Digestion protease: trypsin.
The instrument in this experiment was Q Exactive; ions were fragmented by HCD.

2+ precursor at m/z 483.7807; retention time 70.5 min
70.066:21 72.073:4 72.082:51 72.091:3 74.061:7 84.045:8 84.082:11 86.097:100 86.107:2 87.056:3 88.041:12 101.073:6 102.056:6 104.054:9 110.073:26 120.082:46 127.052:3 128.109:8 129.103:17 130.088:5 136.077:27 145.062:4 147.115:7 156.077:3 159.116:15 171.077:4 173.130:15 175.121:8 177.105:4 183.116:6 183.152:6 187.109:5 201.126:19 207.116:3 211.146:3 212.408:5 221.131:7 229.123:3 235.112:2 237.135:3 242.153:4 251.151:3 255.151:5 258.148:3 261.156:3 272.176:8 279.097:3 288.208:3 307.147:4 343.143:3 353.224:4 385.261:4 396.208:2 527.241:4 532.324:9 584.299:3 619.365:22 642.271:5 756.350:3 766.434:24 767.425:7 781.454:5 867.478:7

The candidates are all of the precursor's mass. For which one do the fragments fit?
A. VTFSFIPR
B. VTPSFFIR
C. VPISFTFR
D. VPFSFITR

A: VTFSFIPR.

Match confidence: 99%
Assignments:
* 70.066 = imm P
* 72.082 = imm V
* 74.061 = imm T
* 86.097 = imm L/I
* 120.082 = imm F
* 173.130 = a2
* 175.121 = y1
* 183.116 = b2-H2O
* 183.152 = int IP-CO
* 201.126 = b2
* 207.116 = int FS-CO
* 211.146 = int IP
* 235.112 = int FS
* 255.151 = y2-NH3
* 272.176 = y2
* 385.261 = y3
* 619.365 = y5
* 766.434 = y6
* 867.478 = y7